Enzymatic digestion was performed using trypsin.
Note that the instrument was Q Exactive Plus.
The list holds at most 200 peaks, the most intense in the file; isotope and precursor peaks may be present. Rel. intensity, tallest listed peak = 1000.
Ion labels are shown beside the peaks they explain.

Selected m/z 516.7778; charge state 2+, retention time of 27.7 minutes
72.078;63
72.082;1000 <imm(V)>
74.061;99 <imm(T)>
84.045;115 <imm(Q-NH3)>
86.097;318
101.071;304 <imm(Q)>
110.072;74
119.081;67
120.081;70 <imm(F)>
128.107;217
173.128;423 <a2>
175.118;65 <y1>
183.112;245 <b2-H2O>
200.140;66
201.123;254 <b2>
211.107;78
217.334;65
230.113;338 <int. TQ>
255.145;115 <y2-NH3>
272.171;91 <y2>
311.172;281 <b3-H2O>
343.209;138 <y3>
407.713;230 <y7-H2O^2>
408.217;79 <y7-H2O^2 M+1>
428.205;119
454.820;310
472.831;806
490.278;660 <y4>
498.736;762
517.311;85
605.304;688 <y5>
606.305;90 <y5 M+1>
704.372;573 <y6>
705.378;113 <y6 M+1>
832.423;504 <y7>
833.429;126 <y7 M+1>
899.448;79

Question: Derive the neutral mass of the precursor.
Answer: Neutral mass = 2 × (m/z − 1.00728) = 1031.541 Da.

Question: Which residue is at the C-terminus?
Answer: Arginine (R).

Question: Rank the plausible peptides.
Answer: VTQVDFAPR, 99%

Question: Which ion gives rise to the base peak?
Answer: m/z 72.082, ion imm(V), the immonium ion of valine.

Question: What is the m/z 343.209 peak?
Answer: m/z 343.209, ion y3, the last 3 residues (APR), charge 1+.

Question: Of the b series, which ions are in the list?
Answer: b2.